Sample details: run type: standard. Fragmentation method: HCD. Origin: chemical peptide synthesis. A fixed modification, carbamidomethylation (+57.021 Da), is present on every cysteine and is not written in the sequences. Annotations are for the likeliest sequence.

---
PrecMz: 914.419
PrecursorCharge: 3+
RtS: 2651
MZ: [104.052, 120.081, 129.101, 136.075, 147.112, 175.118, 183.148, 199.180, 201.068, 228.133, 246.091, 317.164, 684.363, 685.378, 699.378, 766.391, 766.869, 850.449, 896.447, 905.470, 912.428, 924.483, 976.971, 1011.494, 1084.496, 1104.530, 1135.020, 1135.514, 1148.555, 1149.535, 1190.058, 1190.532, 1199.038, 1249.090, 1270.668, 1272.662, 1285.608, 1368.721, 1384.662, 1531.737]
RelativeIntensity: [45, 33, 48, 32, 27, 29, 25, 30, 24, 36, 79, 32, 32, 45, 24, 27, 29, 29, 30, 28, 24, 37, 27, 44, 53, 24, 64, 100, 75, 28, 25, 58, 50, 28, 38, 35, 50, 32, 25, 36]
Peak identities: y1 = 175.118, y8 = 1011.494, y9 = 1148.555, y10 = 1285.608, y11 = 1384.662, y12 = 1531.737, y14(2+) = 912.428, y17(2+) = 1084.496, y18(2+) = 1135.020, y19(2+) = 1199.038, b3 = 246.091, y19-H2O(2+) = 1190.058, y19-NH3(2+) = 1190.532, int(VQ) = 228.133, immonium M = 104.052, immonium F = 120.081, immonium Y = 136.075, y18(2+) M+1 = 1135.514
Potential peptides:
#1 GGMVQTSEQYEFVHHALCLYESR (99%)
Intensity explained: 56%
Cleavages seen: 11 of 22
Neutral mass: 2740.235 Da
Residues whose order the peaks leave open: G1-M3, S7-Q9, Y10-E11, A16-S22